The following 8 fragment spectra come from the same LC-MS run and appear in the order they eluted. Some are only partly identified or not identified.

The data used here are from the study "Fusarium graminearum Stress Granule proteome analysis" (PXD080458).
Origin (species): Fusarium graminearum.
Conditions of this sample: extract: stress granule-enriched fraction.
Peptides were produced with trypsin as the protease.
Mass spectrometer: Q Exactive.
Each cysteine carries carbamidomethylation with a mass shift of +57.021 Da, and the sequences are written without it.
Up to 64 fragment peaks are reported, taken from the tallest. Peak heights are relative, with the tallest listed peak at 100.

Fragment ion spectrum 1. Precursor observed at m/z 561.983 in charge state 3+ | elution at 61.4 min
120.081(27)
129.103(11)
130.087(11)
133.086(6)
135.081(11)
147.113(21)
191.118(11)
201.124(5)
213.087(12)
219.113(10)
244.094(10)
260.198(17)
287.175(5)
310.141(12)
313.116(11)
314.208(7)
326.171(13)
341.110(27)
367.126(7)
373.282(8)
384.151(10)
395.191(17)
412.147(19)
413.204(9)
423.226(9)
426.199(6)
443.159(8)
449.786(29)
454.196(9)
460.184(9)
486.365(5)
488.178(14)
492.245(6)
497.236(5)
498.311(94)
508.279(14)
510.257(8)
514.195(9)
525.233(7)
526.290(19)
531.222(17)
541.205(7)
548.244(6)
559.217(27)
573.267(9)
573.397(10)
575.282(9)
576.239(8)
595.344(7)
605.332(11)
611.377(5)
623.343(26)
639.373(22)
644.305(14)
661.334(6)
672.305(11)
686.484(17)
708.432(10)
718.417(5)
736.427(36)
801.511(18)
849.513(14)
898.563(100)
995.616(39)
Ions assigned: 120.081 [immonium F]; 129.103 [y1-H2O]; 130.087 [y1-NH3]; 147.113 [y1]; 191.118 [a2]; 201.124 [internal-LS]; 213.087 [internal-PD]; 219.113 [b2]; 244.094 [internal-N[+0.9840]GA]; 260.198 [y2]; 310.141 [internal-PPD]; 314.208 [internal-LSL]; 326.171 [internal-PDL]; 373.282 [y3]; 413.204 [internal-PDLS]; 423.226 [internal-LPPD]; 449.786 [y8^2]; 486.365 [y4]; 488.178 [b5-NH3]; 498.311 [y9^2]; 510.257 [internal-PPDLS]; 526.290 [internal-PDLSL]; 548.244 [a6]; 559.217 [b6-NH3]; 573.397 [y5]; 576.239 [b6]; 623.343 [internal-PPDLSL]; 639.373 [internal-PDLSLI]; 672.305 [b7-NH3]; 686.484 [y6]; 801.511 [y7]; 898.563 [y8]; 995.616 [y9]
Likeliest peptide: FANN[+0.9840]GALPPDLSLIIK
Estimated confidence: 65%
Next best: FAN[+0.9840]NGALPPDLSLIIK, probability 30%
The site of the modification is ambiguous.

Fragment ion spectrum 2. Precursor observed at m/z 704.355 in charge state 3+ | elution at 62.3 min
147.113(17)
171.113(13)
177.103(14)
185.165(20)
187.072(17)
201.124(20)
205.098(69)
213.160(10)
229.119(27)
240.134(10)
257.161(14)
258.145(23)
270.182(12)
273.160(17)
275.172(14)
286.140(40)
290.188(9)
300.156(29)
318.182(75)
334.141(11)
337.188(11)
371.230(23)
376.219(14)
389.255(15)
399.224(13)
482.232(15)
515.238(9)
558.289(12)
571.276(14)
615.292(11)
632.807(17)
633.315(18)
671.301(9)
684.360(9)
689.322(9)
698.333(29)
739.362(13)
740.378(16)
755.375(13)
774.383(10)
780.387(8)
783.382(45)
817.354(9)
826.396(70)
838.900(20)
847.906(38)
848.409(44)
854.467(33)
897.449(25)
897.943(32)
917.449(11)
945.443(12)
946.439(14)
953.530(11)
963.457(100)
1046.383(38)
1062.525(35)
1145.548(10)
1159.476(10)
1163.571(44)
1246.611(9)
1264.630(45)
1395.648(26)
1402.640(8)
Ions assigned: 147.113 [y1]; 171.113 [internal-GI]; 177.103 [a2]; 185.165 [internal-IV-CO]; 187.072 [internal-EG]; 201.124 [internal-TV]; 205.098 [b2]; 213.160 [internal-IV]; 229.119 [internal-VE]; 257.161 [y2-H2O]; 258.145 [y2-NH3]; 270.182 [internal-GIV]; 275.172 [y2]; 286.140 [internal-VEG]; 290.188 [a3]; 300.156 [internal-EGL]; 318.182 [b3]; 334.141 [internal-MTT]; 376.219 [y3]; 399.224 [internal-GIVE]; 482.232 [y8^2]; 558.289 [y5-H2O]; 632.807 [y11^2]; 689.322 [y12-H2O^2]; 698.333 [y12^2]; 739.362 [y6]; 774.383 [y14-H2O^2]; 783.382 [y14^2]; 826.396 [y7]; 838.900 [y15-H2O^2]; 847.906 [y15^2]; 848.409 [y15^2 M+1]; 897.449 [y16^2]; 897.943 [y16^2 M+1]; 945.443 [y8-H2O]; 946.439 [y8-NH3]; 963.457 [y8]; 1062.525 [y9]; 1145.548 [y10-H2O]; 1163.571 [y10]; 1246.611 [y11-H2O]; 1264.630 [y11]; 1395.648 [y12]
Likeliest peptide: FGIVEGLMTTVHSYT[+27.9949]ATQK
Estimated confidence: 80%

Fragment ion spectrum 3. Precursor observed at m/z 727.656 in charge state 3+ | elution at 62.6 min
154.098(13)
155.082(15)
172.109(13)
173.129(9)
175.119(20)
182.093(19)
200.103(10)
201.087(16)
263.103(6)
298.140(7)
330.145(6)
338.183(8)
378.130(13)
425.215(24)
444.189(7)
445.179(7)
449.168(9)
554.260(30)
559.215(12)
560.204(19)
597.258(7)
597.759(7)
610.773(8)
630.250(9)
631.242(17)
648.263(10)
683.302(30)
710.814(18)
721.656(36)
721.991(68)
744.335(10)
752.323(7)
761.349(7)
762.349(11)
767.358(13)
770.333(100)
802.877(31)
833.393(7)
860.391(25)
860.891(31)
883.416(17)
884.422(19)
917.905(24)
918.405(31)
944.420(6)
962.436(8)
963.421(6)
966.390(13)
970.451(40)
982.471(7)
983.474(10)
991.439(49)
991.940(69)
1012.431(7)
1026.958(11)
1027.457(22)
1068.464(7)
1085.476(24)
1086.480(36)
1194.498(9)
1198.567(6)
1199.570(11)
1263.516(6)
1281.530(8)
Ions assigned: 172.109 [a2]; 175.119 [y1]; 182.093 [b2-H2O]; 200.103 [b2]; 263.103 [internal-FD]; 330.145 [b3-NH3]; 338.183 [y2]; 378.130 [internal-FDD]; 425.215 [y3]; 444.189 [b4-H2O]; 449.168 [internal-AFDD]; 554.260 [y4]; 559.215 [b5-H2O]; 560.204 [b5-NH3]; 630.250 [b6-H2O]; 631.242 [b6-NH3]; 648.263 [b6]; 683.302 [y5]; 710.814 [y12^2]; 721.656 [prec-H2O^3]; 721.991 [prec-NH3^3]; 752.323 [y6-H2O]; 761.349 [b7]; 767.358 [y13^2]; 770.333 [y6]; 802.877 [y14^2]; 860.391 [y15^2]; 860.891 [y15^2 M+1]; 883.416 [y7]; 884.422 [y7 M+1]; 917.905 [y16^2]; 918.405 [y16^2 M+1]; 966.390 [b9-NH3]; 970.451 [y8]; 991.439 [y17^2]; 991.940 [y17^2 M+1]; 1026.958 [y18^2]; 1027.457 [y18^2 M+1]; 1085.476 [y9]; 1194.498 [b11-NH3]; 1198.567 [y10]; 1281.530 [b12-NH3]
Likeliest peptide: QAFDDAIAELDSLSEESYR + a sodium ion in place of a proton (+21.982 Da) (site open)
Estimated confidence: 90%

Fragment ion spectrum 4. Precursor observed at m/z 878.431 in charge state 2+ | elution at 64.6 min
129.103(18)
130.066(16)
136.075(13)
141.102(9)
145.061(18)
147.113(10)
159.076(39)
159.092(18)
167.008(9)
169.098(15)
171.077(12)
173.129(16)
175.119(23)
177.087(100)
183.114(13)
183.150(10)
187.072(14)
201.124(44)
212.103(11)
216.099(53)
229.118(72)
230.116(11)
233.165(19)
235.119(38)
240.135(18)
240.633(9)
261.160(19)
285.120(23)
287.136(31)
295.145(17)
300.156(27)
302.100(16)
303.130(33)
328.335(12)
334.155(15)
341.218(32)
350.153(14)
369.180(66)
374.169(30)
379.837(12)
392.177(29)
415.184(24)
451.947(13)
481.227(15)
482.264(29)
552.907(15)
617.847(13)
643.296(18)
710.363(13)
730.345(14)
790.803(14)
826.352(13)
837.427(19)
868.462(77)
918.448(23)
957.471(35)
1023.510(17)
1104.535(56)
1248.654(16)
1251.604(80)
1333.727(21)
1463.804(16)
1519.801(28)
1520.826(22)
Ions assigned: 159.076 [y2-H2O]; 159.092 [immonium W]; 177.087 [y2]; 201.124 [a2]; 216.099 [internal-SGA]; 229.118 [b2]; 230.116 [y3-H2O]; 287.136 [y4-H2O]; 300.156 [b3]; 302.100 [internal-DAS[+27.9949]]; 303.130 [internal-SGAS]; 374.169 [y5-H2O]; 392.177 [y5]; 415.184 [b4]; 481.227 [internal-WFF]; 643.296 [b6]; 957.471 [b8]; 1104.535 [b9]; 1251.604 [b10]
Likeliest peptide: IDAS[+27.9949]IDKWFFISGASA
Estimated confidence: 80%

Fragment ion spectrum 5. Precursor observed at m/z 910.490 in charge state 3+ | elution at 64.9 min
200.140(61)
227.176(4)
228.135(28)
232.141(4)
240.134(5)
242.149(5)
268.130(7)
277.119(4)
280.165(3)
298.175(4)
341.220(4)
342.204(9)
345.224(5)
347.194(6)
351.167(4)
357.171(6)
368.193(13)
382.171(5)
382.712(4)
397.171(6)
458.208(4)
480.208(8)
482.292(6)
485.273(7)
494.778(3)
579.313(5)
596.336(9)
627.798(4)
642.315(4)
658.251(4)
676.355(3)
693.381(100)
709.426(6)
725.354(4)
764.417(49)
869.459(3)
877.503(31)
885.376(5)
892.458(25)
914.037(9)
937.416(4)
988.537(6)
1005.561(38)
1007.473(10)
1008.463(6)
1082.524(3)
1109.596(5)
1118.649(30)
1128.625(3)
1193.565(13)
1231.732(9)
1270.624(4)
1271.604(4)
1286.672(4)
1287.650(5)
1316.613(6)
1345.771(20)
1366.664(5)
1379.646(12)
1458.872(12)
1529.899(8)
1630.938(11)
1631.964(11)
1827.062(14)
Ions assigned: 200.140 [a2]; 227.176 [internal-LL]; 228.135 [b2]; 232.141 [y2]; 242.149 [internal-LQ]; 280.165 [internal-PVT-H2O]; 298.175 [internal-PVT]; 341.220 [internal-LNL]; 345.224 [y3]; 347.194 [y7^2]; 368.193 [b4-H2O]; 382.712 [y8^2]; 458.208 [internal-CPVT]; 485.273 [b5]; 676.355 [y7-NH3]; 693.381 [y7]; 725.354 [b7-H2O]; 764.417 [y8]; 877.503 [y9]; 885.376 [b8-H2O]; 914.037 [y18^2]; 988.537 [y10-NH3]; 1005.561 [y10]; 1118.649 [y11]; 1231.732 [y12]; 1271.604 [b12]; 1345.771 [y13]; 1366.664 [b13-H2O]; 1458.872 [y14]; 1529.899 [y15]; 1630.938 [y16]; 1827.062 [y18]
Likeliest peptide: NITGVET[+27.9949]CPVTALNLLQLAPGGHLGR
Estimated confidence: 60%
Next best: NIT[+27.9949]GVETCPVTALNLLQLAPGGHLGR, probability 20%
The site of the modification is ambiguous.

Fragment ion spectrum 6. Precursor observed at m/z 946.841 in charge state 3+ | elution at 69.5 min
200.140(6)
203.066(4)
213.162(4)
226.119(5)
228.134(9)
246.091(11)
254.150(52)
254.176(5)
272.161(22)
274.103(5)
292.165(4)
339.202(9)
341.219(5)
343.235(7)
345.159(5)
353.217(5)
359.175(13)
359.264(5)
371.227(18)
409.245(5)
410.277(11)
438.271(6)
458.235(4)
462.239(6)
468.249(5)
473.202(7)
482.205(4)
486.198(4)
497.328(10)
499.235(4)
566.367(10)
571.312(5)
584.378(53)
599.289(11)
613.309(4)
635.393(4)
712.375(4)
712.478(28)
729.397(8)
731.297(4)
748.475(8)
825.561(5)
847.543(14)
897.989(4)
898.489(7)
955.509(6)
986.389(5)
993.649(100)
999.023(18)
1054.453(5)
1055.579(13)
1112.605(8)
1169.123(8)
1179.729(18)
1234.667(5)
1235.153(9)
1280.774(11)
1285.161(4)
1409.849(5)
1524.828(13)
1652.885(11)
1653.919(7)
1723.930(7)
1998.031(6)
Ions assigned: 200.140 [internal-NL-CO]; 203.066 [internal-SD]; 213.162 [internal-IV]; 226.119 [internal-PQ]; 228.134 [internal-NL]; 246.091 [internal-MN]; 254.150 [b3-H2O]; 272.161 [b3]; 274.103 [internal-SDA]; 339.202 [internal-PQL]; 341.219 [internal-NLL]; 343.235 [a4]; 345.159 [internal-VMN]; 353.217 [b4-H2O]; 359.175 [internal-MNL]; 359.264 [y3]; 371.227 [b4]; 410.277 [internal-PAIK]; 438.271 [internal-PQLV]; 497.328 [y9^2]; 584.378 [y5]; 599.289 [b6-NH3]; 635.393 [internal-PAIKPQ]; 712.375 [b7-NH3]; 712.478 [y6]; 729.397 [b7]; 825.561 [y7]; 897.989 [y16^2]; 898.489 [y16^2 M+1]; 955.509 [y17^2]; 993.649 [y9]; 999.023 [y18^2]; 1055.579 [y19^2]; 1169.123 [y21^2]; 1179.729 [y10]; 1234.667 [y22^2]; 1280.774 [y11]; 1524.828 [y13]; 1652.885 [y14]; 1723.930 [y15]
Likeliest peptide: GTIVMNLLSDAAQS[+27.9949]ETWPAIKPQLVK
Estimated confidence: 85%

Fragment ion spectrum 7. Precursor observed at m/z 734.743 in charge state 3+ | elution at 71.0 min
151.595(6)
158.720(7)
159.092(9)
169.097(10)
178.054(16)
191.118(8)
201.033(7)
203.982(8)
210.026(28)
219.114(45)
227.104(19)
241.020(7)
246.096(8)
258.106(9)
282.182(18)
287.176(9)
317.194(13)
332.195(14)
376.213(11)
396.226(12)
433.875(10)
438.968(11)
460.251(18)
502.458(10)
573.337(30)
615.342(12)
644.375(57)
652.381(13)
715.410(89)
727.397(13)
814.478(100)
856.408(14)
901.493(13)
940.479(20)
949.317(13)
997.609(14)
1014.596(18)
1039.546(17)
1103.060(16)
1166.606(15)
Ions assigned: 169.097 [internal-PA]; 191.118 [a2]; 219.114 [b2]; 282.182 [internal-AIP]; 287.176 [y5^2]; 317.194 [y3]; 332.195 [b3]; 396.226 [internal-PAIN]; 460.251 [y4]; 573.337 [y5]; 644.375 [y6]; 715.410 [y7]; 814.478 [y8]; 1014.596 [y10]
Likeliest peptide: FAIPAINVTSSSTVVAALE[+14.0157]AAR
Estimated confidence: 40%

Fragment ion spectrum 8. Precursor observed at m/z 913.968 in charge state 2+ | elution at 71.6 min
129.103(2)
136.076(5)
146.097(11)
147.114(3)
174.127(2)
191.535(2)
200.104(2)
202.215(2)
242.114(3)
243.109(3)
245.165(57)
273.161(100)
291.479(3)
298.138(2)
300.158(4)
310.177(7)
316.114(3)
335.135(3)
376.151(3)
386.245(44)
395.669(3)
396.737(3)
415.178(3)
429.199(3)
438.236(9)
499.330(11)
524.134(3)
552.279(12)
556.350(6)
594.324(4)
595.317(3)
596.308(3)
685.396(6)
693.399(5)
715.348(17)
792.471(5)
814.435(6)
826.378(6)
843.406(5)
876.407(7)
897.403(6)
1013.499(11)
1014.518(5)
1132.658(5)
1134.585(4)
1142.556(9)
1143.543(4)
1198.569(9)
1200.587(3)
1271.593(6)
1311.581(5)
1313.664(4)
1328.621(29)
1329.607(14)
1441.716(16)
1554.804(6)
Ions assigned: 129.103 [y1-H2O]; 136.076 [immonium Y]; 147.114 [y1]; 200.104 [internal-AQ]; 243.109 [internal-NGA]; 245.165 [a2]; 273.161 [b2]; 300.158 [internal-LGE]; 310.177 [y2]; 316.114 [internal-GEE]; 335.135 [internal-YNG]; 386.245 [b3]; 429.199 [internal-LGEE]; 438.236 [y4]; 499.330 [b4]; 552.279 [y5]; 556.350 [b5]; 685.396 [b6]; 715.348 [y6]; 814.435 [b7]; 826.378 [y7-NH3]; 843.406 [y7]; 897.403 [y8-NH3]; 1013.499 [y9]; 1142.556 [y10]; 1271.593 [y11]; 1311.581 [y12-NH3]; 1328.621 [y12]; 1441.716 [y13]; 1554.804 [y14]
Likeliest peptide: [+26.0157]-VFILGEEVAQYNGAYK
Estimated confidence: 90%